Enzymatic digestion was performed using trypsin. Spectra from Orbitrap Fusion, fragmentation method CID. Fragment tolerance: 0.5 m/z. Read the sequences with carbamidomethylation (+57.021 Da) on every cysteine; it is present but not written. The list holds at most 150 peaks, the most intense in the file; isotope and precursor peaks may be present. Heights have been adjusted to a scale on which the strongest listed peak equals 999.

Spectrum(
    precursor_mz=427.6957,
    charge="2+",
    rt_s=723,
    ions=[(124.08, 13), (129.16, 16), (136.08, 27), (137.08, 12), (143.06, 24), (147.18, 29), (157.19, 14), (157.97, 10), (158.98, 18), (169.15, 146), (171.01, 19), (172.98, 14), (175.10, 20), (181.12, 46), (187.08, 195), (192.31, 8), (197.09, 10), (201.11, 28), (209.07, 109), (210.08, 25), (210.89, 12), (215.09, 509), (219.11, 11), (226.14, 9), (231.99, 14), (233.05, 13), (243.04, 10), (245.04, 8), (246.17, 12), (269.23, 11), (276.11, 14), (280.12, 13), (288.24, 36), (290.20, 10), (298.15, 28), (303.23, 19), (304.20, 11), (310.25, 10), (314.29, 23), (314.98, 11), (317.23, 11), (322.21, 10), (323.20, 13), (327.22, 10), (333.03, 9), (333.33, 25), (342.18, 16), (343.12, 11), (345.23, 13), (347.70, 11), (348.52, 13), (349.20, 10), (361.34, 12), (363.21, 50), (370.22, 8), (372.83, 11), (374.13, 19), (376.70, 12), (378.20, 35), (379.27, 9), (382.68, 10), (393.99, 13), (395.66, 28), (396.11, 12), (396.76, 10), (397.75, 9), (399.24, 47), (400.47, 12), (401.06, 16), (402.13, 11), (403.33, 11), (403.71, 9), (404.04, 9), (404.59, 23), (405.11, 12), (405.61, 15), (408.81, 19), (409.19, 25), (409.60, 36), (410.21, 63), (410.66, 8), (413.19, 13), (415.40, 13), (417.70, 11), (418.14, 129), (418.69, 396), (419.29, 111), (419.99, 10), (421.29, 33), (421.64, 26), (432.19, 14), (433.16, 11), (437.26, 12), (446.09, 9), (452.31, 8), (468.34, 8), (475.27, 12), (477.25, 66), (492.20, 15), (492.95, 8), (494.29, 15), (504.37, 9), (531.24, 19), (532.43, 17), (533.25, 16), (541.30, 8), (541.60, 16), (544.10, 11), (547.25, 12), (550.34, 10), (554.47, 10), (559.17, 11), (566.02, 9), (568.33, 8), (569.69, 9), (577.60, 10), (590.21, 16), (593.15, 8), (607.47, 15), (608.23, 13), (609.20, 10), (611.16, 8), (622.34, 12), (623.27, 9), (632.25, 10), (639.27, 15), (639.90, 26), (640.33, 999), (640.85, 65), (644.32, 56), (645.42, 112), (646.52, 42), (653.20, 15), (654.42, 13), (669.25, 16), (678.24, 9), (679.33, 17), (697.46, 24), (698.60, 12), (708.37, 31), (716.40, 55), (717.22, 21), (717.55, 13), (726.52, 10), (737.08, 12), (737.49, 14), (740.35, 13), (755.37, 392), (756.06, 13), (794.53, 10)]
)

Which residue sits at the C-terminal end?
Lysine (K).

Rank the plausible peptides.
1. VDYNSEK, probability 99%

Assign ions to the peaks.
147.18 [y1 +K], 363.21 [y3 +SE], 477.25 [y4 +N], 640.33 [y5 +Y], 755.37 [y6 +D], 215.09 [b2 +VD], 378.20 [b3 +Y], 708.37 [b6 +NSE], 187.08 [a2], 418.69 [p-H2O(2+)], 136.08 [imm Y], 379.27 [b3 13C]

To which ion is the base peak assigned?
m/z 640.33 is assigned as y5, that is, the last 5 residues (YNSEK), charge 1+.

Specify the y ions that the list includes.
y1, y3, y4, y5 and y6.

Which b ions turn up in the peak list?
b2, b3 and b6.